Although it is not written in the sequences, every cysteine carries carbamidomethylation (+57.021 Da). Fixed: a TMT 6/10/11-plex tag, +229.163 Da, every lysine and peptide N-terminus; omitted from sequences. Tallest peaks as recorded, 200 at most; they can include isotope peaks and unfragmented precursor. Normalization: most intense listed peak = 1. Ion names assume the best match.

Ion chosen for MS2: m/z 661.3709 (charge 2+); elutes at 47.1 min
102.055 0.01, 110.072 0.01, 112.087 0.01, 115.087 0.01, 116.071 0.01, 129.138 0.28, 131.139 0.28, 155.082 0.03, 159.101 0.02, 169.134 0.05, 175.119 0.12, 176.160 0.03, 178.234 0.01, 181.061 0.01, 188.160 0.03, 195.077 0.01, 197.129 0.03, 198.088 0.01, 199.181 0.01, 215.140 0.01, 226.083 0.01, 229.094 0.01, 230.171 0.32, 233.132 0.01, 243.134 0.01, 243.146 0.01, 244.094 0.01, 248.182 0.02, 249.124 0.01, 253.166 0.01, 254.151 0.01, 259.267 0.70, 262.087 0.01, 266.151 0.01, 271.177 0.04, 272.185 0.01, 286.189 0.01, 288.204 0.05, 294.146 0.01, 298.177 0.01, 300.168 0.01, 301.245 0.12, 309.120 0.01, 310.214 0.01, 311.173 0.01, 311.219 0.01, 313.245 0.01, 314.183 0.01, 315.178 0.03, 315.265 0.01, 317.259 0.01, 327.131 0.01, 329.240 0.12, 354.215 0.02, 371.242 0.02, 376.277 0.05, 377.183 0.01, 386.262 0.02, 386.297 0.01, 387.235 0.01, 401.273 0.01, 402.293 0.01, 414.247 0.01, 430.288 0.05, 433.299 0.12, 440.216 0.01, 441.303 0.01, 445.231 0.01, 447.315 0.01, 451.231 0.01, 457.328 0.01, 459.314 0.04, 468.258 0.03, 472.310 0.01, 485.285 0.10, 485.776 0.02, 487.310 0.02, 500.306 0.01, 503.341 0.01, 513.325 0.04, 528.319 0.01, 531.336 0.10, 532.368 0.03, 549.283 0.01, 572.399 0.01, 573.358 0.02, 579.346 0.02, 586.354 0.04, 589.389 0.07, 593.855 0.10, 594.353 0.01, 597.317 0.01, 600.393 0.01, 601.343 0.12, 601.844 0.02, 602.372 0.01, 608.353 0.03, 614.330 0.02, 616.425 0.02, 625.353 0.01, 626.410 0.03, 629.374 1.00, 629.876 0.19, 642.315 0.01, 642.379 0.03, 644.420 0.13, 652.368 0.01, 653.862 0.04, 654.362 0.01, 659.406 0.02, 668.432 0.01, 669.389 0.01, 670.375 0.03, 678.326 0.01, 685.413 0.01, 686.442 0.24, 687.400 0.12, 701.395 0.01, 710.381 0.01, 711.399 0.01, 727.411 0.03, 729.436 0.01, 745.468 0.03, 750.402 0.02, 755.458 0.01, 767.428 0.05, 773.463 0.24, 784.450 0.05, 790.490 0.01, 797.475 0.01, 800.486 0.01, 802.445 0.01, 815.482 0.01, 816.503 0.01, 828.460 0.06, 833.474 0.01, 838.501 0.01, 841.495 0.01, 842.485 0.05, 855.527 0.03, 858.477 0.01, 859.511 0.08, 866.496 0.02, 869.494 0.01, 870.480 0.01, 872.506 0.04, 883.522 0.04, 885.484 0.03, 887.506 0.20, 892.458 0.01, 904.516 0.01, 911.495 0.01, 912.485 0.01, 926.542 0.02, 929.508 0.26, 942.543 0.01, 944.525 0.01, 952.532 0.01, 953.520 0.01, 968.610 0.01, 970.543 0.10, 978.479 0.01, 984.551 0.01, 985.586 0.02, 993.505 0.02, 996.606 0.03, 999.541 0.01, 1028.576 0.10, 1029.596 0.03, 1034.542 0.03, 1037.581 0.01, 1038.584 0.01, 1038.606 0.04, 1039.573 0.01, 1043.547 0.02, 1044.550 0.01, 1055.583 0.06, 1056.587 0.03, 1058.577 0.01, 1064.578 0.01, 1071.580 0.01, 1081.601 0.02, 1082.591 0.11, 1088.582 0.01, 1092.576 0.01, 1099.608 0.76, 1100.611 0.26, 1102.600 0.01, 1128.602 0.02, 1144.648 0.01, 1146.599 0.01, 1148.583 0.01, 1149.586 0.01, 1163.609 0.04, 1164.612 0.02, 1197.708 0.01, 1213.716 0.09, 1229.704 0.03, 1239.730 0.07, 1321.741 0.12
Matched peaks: 175.119 = y1, 288.204 = y2, 549.283 = y4, 678.326 = y5, 892.458 = y7, 993.505 = y8, 329.240 = b1, 430.288 = b2, 531.336 = b3, 644.420 = b4, 773.463 = b5, 887.506 = b6, 1034.542 = b7, 271.177 = y2-NH3, 371.242 = y3-CH4SO, 485.285 = y4-CH4SO, 614.330 = y5-CH4SO, 727.411 = y6-CH4SO, 828.460 = y7-CH4SO, 929.508 = y8-CH4SO, 513.325 = b3-H2O, 626.410 = b4-H2O, 755.458 = b5-H2O, 869.494 = b6-H2O, 870.480 = b6-NH3, 970.543 = b7-CH4SO, 301.245 = a1, 402.293 = a2, 503.341 = a3, 616.425 = a4, 745.468 = a5, 859.511 = a6, 629.374 = prec-CH4SO^2, 652.368 = prec-H2O^2, 1321.741 = prec, 102.055 = Imm-E, 112.087 = Imm-R-NH3, 230.171 = whole tag, 129.138 = reporter, 131.139 = reporter, 629.876 = prec-CH4SO^2+i
Candidate: VTTLENM[Oxidation]IR (almost certain)
PTMs: oxidation on M7 | Chemical formula: C53[13C]4H101N14[15N]O18S | Bonds covered: 8 of 8 | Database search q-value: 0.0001 | Source protein: Transcription elongation factor GreA (greA, P80240) | Protein positions: 65-73 | Taxon: Bacillus subtilis | Stretches of unproven order: none

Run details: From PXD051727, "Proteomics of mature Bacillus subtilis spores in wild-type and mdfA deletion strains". The biological source of the sample is Bacillus subtilis PY79. Recorded for this sample: strain: PY79; material: mature spores; extract: high pH reversed-phase peptide fraction; fraction: 4. For digestion, trypsin was used. Acquisition was done on Orbitrap Fusion.